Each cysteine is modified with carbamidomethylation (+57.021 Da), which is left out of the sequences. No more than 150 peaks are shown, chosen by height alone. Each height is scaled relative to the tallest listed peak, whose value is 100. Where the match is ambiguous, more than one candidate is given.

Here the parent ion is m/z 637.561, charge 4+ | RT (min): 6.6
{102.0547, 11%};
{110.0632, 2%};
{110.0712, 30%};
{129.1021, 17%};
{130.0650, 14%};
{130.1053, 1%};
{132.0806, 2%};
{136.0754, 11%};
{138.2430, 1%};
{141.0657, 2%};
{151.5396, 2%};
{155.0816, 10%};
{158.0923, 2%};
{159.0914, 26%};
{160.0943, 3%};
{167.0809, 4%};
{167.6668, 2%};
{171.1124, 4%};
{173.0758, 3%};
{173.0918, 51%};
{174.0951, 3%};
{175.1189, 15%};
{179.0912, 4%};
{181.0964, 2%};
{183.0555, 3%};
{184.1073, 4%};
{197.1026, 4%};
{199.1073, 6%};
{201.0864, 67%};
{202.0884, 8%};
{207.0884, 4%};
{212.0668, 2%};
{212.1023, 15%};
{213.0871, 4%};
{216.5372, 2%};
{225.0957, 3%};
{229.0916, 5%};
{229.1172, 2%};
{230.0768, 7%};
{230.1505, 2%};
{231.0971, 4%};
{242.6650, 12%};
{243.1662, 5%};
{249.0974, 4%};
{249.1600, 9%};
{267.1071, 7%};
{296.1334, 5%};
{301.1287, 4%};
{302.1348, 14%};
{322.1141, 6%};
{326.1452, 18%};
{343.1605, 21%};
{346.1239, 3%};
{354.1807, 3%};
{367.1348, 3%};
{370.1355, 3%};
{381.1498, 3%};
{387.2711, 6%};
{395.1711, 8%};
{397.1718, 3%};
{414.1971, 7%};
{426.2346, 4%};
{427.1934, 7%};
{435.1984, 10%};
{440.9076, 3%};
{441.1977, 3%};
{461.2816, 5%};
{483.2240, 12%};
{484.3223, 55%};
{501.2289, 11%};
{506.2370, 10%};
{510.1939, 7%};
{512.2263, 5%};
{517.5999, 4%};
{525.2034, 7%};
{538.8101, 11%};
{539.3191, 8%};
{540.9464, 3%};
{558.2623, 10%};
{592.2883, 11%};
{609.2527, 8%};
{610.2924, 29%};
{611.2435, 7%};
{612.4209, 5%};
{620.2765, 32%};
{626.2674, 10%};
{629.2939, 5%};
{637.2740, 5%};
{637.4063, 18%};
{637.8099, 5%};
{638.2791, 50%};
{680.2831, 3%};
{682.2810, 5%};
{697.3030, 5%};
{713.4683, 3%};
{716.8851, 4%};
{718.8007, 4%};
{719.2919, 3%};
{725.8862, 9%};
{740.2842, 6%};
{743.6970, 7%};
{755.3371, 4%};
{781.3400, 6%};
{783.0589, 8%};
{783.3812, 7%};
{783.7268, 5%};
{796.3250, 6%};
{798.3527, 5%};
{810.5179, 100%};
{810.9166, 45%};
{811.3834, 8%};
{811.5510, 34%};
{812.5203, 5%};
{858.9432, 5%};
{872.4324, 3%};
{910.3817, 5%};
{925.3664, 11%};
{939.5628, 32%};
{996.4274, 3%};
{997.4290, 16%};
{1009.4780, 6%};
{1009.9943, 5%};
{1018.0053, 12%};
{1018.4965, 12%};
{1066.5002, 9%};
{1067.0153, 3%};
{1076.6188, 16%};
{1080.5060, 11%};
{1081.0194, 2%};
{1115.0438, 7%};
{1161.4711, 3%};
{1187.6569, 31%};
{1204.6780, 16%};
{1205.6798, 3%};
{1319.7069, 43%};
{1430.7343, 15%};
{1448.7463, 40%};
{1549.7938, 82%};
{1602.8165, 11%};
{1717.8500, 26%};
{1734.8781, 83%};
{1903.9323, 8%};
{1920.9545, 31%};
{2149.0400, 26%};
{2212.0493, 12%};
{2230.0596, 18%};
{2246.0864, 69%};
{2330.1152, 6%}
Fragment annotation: 175.1189 y1 +R; 387.2711 y3 +LV; 484.3223 y4 +P; 242.6650 y4++; 612.4209 y5 +K; 713.4683 y6 +T; 810.5179 y7 +P; 939.5628 y8 +E; 1076.6188 y9 +H; 538.8101 y9++; 1204.6780 y10 +Q; 1319.7069 y11 +D; 1448.7463 y12 +E; 1549.7938 y13 +T; 810.9166 y14++ +A; 540.9464 y14+++; 1734.8781 y15 +N; 1920.9545 y16 +W; 1018.0053 y17++ +N; 2149.0400 y18 +N; 2246.0864 y19 +P; 783.0589 y20+++ +T; 201.0864 b2 +AE; 302.1348 b3 +T; 158.0923 y1-NH3; 461.2816 y8-H2O++; 1187.6569 y10-NH3; 1430.7343 y12-H2O; 1602.8165 y14-H2O; 1717.8500 y15-NH3; 858.9432 y15-H2O++; 1903.9323 y16-NH3; 1009.4780 y17-NH3++; 1066.5002 y18-NH3++; 1115.0438 y19-NH3++; 2330.1152 y20-NH3; 796.3250 b7-NH3; 173.0918 a2; 171.1124 int(TP-CO); 181.0964 int(TP-H2O); 184.1073 int(PN-CO); 199.1073 int(TP); 212.1023 int(PN); 213.0871 int(ET-H2O); 229.0916 int(NN); 230.1505 int(TK); 231.0971 int(ET); 249.0974 int(HE-H2O); 267.1071 int(HE); 301.1287 int(NW); 326.1452 int(PNN); 346.1239 int(TED); 381.1498 int(DQH); 427.1934 int(TPNN); 510.1939 int(EDQH); 512.2263 int(PNNW); 626.2674 int(PNNWN); 697.3030 int(PNNWNA); 102.0547 E immonium; 110.0712 H immonium; 159.0914 W immonium; 160.0943 W immonium 13C; 174.0951 a2 13C; 202.0884 b2 13C; 243.1662 y4++ 13C; 1205.6798 y10 13C
Candidate peptides:
#1 AETPNNWNATEDQHEPTKPLVR (0.99)
PTMs: none | Molecular formula: C109H167N33O38 | Matched intensity: 65% | Cleavages seen: 19 of 21 | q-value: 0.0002 | Precursor neutral mass: 2546.215 Da | Residues the ladder does not order: A1-E2, L20-V21

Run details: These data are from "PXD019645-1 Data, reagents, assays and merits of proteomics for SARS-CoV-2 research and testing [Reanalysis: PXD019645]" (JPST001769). Cleaved with trypsin. For these measurements the instrument was Orbitrap Fusion Lumos.